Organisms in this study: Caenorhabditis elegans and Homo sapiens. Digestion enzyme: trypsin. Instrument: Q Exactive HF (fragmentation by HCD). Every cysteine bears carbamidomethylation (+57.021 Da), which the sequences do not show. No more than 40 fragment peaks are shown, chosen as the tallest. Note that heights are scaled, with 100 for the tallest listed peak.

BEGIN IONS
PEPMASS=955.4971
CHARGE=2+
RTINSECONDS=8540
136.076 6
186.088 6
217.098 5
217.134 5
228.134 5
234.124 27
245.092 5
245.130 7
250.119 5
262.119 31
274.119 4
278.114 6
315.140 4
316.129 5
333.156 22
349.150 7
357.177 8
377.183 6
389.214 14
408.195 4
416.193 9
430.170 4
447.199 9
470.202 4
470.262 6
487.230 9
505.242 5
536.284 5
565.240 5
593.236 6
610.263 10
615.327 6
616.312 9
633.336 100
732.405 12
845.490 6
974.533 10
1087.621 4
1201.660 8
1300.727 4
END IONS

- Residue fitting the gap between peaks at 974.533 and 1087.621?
  gap=113.088; residue=leucine or isoleucine (L/I); residue mass=113.084

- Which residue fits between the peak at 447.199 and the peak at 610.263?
  Taking the difference yields 163.064, in agreement with tyrosine (Y), residue mass 163.063.

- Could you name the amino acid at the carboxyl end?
  Lysine (K)

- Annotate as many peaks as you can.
  389.214 y4; 536.284 y5; 633.336 y6; 732.405 y7; 845.490 y8; 974.533 y9; 1087.621 y10; 1201.660 y11; 1300.727 y12; 262.119 b2; 333.156 b3; 447.199 b4; 610.263 b5; 616.312 y6-NH3; 245.092 b2-NH3; 316.129 b3-NH3; 430.170 b4-NH3; 593.236 b5-NH3; 234.124 a2; 186.088 int(AN); 217.134 int(PF-CO); 228.134 int(NI); 245.130 int(PF); 250.119 int(NY-CO); 278.114 int(NY); 349.150 int(ANY); 357.177 int(NIE); 377.183 int(NYV); 416.193 int(PFGN); 470.262 int(NIEL); 487.230 int(PFGNA); 136.076 Imm-Y

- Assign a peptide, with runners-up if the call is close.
  NFANYVNIELVPFGNAK
How sure: almost certain, 99%
Other candidates: none

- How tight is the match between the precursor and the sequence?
  Taking 955.4940 as the calculated m/z, the error equals +3.3 ppm.

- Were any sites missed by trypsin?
  None were missed.